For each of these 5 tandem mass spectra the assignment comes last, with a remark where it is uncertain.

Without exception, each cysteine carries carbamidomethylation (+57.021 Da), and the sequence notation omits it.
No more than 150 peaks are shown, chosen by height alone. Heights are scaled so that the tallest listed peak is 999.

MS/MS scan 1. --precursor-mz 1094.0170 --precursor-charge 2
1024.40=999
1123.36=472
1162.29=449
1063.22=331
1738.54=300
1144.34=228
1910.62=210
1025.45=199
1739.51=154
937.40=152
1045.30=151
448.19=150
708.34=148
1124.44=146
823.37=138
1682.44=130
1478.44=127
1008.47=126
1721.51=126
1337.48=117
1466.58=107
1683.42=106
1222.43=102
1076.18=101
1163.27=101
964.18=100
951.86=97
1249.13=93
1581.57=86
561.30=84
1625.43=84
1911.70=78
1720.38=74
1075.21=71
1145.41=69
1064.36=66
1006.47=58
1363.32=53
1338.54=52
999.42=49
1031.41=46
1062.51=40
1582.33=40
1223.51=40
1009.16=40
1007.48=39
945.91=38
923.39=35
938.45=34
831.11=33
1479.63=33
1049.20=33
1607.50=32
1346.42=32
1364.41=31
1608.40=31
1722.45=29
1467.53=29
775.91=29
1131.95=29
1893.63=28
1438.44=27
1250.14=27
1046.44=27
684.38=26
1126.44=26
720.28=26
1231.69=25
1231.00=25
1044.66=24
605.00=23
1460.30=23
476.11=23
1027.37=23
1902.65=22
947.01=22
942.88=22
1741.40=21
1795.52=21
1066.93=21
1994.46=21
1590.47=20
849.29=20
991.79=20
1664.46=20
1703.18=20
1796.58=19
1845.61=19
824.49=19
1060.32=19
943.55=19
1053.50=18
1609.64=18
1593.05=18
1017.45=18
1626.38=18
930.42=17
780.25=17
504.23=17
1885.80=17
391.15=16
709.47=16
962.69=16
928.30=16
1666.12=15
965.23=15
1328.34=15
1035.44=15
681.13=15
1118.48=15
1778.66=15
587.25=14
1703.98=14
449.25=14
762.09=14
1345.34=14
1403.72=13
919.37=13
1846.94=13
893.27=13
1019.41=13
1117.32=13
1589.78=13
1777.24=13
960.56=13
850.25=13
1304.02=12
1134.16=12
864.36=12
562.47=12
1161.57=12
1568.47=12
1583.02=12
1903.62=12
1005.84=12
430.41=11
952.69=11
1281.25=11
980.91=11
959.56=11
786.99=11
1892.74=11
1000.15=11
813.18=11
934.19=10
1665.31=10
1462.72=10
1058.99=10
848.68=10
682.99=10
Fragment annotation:
448.19	y4
561.30	y5
708.34	y6
823.37	y7
937.40	y8
1024.40	y9
1123.36	y10
1222.43	y11
1337.48	y12
1466.58	y13
1581.57	y14
1682.44	y15
923.39	y16²⁺
1902.65	y17
951.86	y17²⁺
1008.47	y18²⁺
605.00	b6
720.28	b7
849.29	b8
964.18	b9
1063.22	b10
1162.29	b11
1363.32	b13
1478.44	b14
1625.43	b15
1738.54	b16
1795.52	b17
1910.62	b18
831.11	b8-H2O
1045.30	b10-H2O
1144.34	b11-H2O
1346.42	b13-NH3
1607.50	b15-H2O
1721.51	b16-NH3
1893.63	b18-NH3
476.11	a5
449.25	y4 iso1
562.47	y5 iso1
709.47	y6 iso1
824.49	y7 iso1
850.25	b8 iso1
938.45	y8 iso1
965.23	b9 iso1
1025.45	y9 iso1
1046.44	b10-H2O iso1
1064.36	b10 iso1
1124.44	y10 iso1
1145.41	b11-H2O iso1
1163.27	b11 iso1
1223.51	y11 iso1
1338.54	y12 iso1
1364.41	b13 iso1
1467.53	y13 iso1
1479.63	b14 iso1
1626.38	b15 iso1
1683.42	y15 iso1
1722.45	b16-NH3 iso1
1739.51	b16 iso1
1796.58	b17 iso1
1903.62	y17 iso1
1911.70	b18 iso1
Suggested sequence: GILGYTDEDVVSNDFIGDTR via the M+1 peak
Match confidence: 0.99
Modifications: none; Formula: C94H144N24O36; Intensity explained: 77%; Precursor neutral mass: 2186.019 Da (M+1 peak); Residues whose order the peaks leave open: G1-I2, T19-R20

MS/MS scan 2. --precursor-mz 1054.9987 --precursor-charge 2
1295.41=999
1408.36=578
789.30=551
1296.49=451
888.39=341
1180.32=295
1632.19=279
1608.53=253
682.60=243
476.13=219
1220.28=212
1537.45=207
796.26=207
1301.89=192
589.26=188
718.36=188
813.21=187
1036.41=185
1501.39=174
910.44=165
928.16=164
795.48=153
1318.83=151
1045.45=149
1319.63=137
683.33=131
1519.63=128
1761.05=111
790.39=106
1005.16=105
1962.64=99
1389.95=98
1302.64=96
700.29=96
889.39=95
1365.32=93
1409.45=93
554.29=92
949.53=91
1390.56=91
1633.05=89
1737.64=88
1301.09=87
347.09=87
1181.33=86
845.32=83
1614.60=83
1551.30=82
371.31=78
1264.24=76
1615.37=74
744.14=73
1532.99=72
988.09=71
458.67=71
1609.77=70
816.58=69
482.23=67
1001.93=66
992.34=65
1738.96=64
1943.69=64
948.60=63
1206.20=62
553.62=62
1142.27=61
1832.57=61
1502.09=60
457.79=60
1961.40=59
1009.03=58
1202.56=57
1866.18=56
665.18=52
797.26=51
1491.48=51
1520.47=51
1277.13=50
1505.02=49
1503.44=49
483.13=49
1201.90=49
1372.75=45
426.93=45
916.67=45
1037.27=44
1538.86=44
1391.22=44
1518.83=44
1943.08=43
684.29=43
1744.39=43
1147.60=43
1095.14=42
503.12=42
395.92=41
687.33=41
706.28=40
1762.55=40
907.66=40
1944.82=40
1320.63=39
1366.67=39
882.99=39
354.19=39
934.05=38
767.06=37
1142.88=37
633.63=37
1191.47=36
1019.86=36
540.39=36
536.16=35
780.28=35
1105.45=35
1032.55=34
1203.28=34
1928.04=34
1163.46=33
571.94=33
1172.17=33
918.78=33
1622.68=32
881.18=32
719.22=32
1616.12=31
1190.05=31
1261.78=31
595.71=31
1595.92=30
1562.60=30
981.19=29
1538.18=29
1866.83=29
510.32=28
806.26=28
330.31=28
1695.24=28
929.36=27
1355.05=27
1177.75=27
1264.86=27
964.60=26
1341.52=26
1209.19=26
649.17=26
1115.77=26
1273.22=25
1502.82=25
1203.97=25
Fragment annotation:
347.09	y3
476.13	y4
589.26	y5
718.36	y6
789.30	y7
888.39	y8
1180.32	y10
1295.41	y11
1408.36	y12
1537.45	y13
1608.53	y14
1737.64	y15
813.21	b7
928.16	b8
1220.28	b10
1390.56	b12
1832.57	b16
1163.46	y10-NH3
1962.64	y17-NH3
796.26	b7-NH3
1203.28	b10-NH3
1501.39	b13-H2O
1614.60	b14-H2O
1943.69	b17-H2O
700.29	b6 or y6-H2O
1519.63	b13 or y13-H2O
1045.45	prec-H2O²⁺
719.22	y6 iso1
790.39	y7 iso1
797.26	b7-NH3 iso1
889.39	y8 iso1
1181.33	y10 iso1
1296.49	y11 iso1
1409.45	y12 iso1
Suggested sequence: QLEEAEIDEYVAEIEAEK via the M+1 peak
Match confidence: 0.99
Modifications: none; Formula: C91H142N20O37; Intensity explained: 49%; Precursor neutral mass: 2107.983 Da (M+1 peak); Residues whose order the peaks leave open: Q1-E3, E9-Y10, E17-K18

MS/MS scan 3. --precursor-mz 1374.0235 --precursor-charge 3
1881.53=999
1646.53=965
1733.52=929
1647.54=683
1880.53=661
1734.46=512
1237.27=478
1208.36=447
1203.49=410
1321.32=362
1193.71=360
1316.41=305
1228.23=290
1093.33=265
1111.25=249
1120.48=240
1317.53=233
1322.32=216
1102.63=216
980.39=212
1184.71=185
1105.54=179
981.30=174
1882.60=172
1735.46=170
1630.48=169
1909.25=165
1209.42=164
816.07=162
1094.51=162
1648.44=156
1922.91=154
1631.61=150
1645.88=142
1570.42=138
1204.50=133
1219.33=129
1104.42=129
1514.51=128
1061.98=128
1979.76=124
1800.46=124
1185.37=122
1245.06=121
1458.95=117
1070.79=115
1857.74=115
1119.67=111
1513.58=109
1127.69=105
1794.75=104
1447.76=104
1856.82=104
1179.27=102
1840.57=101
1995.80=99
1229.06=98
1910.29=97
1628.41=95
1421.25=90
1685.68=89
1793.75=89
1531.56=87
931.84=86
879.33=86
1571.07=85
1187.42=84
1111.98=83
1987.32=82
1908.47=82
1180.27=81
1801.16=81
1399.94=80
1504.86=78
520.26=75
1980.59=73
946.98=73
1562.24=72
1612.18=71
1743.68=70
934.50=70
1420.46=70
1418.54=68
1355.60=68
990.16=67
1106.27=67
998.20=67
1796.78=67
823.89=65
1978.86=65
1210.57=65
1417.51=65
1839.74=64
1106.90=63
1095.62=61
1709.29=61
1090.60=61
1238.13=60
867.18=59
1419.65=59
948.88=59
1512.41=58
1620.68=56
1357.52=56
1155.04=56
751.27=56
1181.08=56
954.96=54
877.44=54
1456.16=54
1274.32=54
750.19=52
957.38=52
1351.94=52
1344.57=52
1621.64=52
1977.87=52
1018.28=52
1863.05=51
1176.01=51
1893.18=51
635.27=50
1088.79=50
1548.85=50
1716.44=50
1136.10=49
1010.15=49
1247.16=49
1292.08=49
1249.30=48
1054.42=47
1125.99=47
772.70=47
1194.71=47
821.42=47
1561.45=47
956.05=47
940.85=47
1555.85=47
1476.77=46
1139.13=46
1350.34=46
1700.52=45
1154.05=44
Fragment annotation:
635.27	y5
750.19	y6
879.33	y7
980.39	y8
1093.33	y9
1208.36	y10
1321.32	y11
1420.46	y12
1646.53	y14
1733.52	y15
1880.53	y16
1979.76	y17
1245.06	y22²⁺
1458.95	y26²⁺
1840.57	y33²⁺
1104.42	b10
1203.49	b11
1316.41	b12
1417.51	b13
1531.56	b14
816.07	b15²⁺
1793.75	b16
1995.80	b18
1070.79	b20²⁺
1193.71	b22²⁺
1237.27	b23²⁺
1399.94	b26²⁺
1456.16	b27²⁺
1570.42	b29²⁺
1620.68	b30²⁺
1685.68	b31²⁺
1800.46	b33²⁺
1856.82	b34²⁺
1987.32	b36²⁺
1513.58	b28²⁺ or b14-H2O
1094.51	y9 iso1
1204.50	b11 iso1
1209.42	y10 iso1
1317.53	b12 iso1
1322.32	y11 iso1
1418.54	b13 iso1
1647.54	y14 iso1
1734.46	y15 iso1
1794.75	b16 iso1
1980.59	y17 iso1
Suggested sequence: LGIRPFSYGLVITNVYDSGSVFSPEVLDLTEDDLMEK via the M+1 peak
Match confidence: 0.99
Modifications: none; Formula: C186H288N42O61S; Intensity explained: 52%; Precursor neutral mass: 4119.049 Da (M+1 peak); Residues whose order the peaks leave open: L1-R4, P5-L10, D17-S18, G19-S20, P24-E25, M35-E36

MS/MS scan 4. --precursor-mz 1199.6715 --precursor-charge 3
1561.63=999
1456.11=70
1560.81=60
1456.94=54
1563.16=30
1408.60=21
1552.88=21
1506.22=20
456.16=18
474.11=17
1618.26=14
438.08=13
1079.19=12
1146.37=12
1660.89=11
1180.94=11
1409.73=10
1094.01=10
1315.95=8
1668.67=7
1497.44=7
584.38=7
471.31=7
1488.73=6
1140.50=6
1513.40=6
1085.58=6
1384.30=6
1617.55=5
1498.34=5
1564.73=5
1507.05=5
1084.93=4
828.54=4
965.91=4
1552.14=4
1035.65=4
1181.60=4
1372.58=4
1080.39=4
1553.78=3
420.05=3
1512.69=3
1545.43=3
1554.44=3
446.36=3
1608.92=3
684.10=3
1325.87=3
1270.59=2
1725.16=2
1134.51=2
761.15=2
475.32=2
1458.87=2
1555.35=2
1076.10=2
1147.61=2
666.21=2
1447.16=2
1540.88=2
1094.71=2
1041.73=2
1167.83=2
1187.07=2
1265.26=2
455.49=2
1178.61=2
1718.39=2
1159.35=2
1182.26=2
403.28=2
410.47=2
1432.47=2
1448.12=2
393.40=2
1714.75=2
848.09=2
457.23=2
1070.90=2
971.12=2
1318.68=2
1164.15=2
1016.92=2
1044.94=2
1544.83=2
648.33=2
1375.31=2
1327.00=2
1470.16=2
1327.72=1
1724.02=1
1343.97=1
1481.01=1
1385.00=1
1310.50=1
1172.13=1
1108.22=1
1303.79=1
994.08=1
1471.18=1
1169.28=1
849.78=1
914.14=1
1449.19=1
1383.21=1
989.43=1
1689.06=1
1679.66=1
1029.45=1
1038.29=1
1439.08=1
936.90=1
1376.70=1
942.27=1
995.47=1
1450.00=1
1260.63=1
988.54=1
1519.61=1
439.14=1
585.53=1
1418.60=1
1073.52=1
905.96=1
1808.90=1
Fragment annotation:
1408.60	y13
1456.11	y29²⁺
1561.63	y31²⁺
1506.22	b30²⁺
1563.16	b31²⁺
1409.73	y13 iso1
Suggested sequence: SATTLPIPAITVINGGTHAGNSLPIQEIMILPVGAK via the M+2 peak
Match confidence: 0.40
Alternative assignments: SATTLPIPAITVIN[+0.9840]GGTHAGNSLPIQEIMILPVGAK via the M+1 peak, probability 0.15
Precursor neutral mass: 3595.993 Da (M+2 peak)

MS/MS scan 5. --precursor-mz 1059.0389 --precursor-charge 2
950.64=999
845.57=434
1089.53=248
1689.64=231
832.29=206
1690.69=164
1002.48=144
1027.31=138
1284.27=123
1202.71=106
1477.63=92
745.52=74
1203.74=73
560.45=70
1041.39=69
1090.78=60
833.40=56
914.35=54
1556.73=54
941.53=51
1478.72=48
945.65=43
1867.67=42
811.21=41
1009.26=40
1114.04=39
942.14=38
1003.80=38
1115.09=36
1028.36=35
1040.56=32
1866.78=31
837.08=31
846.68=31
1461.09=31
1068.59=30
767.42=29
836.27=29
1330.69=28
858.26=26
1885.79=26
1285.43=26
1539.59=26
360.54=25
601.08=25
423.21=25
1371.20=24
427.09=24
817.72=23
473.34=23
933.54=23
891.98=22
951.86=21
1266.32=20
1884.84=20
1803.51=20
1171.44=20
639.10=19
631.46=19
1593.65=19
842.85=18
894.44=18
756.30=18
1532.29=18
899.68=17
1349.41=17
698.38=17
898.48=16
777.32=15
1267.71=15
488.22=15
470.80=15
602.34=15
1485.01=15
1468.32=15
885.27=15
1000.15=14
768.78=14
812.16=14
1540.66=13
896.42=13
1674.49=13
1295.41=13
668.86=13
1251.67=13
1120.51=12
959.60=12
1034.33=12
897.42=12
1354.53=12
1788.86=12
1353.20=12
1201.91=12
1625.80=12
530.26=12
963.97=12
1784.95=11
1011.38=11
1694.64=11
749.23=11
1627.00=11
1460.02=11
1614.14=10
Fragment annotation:
473.34	y4
560.45	y5
745.52	y7
832.29	y8
945.65	y9
1002.48	y10
1089.53	y11
1202.71	y12
1477.63	y14
1689.64	y16
845.57	y16²⁺
950.64	y18²⁺
427.09	b4
767.42	b7
914.35	b8
1027.31	b9
1284.27	b12
1556.73	b15
1884.84	b18
1009.26	b9-H2O
1539.59	b15-NH3
1866.78	b18-H2O
833.40	y8 iso1
1028.36	b9 iso1
1203.74	y12 iso1
1285.43	b12 iso1
1478.72	y14 iso1
1540.66	b15-NH3 iso1
1690.69	y16 iso1
1885.79	b18 iso1
Suggested sequence: TDPLPDQFISGLSNASLQGR via the M+1 peak
Match confidence: 0.99
Modifications: none; Formula: C91H146N26O32; Intensity explained: 70%; Precursor neutral mass: 2116.063 Da (M+1 peak); Residues whose order the peaks leave open: T1-D2, P3-L4, P5-D6, N14-A15, L17-Q18, G19-R20

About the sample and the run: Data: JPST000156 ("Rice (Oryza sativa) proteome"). Organism: Oryza sativa. Cleavage enzyme: trypsin. Measurements were performed with LTQ Orbitrap as the instrument. Low-resolution MS/MS; allow 0.5 m/z on fragment masses.